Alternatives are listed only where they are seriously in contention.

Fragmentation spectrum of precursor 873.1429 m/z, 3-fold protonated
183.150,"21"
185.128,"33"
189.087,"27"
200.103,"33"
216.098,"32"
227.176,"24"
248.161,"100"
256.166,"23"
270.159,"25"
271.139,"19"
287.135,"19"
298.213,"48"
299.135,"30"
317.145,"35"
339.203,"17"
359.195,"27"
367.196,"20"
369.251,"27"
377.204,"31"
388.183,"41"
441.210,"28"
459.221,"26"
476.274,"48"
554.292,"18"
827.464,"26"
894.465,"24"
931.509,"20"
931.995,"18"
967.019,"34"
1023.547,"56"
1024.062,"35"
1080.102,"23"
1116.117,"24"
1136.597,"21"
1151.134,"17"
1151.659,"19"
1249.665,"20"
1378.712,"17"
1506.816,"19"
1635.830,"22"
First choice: TSQAALLALLEQELIERFDVETK
Assignment confidence: 0.99
Chemical formula: C116H193N29O39; Calculated mass: 2616.4010 Da; Precursor error: +2.2 ppm; Bonds covered: 15 of 22; Protein: Serine/threonine-protein phosphatase 4 regulatory subunit 1 (PPP4R1, Q8TF05); Measured neutral mass: 2616.407 Da; Residues the ladder does not order: T1-S2, E11-Q12, I15-E16, R17-D19, T22-K23
Fragment ions:
internal-AL 185.128
b2 189.087
internal-QA 200.103
internal-SQ 216.098
internal-LL 227.176
y2 248.161
internal-AAL 256.166
internal-QAA 271.139
internal-SQA 287.135
internal-ALL 298.213
b3-H2O 299.135
b3 317.145
y3-H2O 359.195
internal-AALL 369.251
y3 377.204
b4 388.183
b5-H2O 441.210
b5 459.221
y4 476.274
b6-H2O 554.292
y7 894.465
y15^2 931.509
y16^2 967.019
y17^2 1023.547
y18^2 1080.102
y9 1136.597
y20^2 1151.134
y10 1249.665
y11 1378.712
y13 1635.830

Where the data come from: The sample was taken from Homo sapiens. The sample: material: cell line; strain: CAOV3. The digestion used trypsin. Fragment ions were generated by HCD.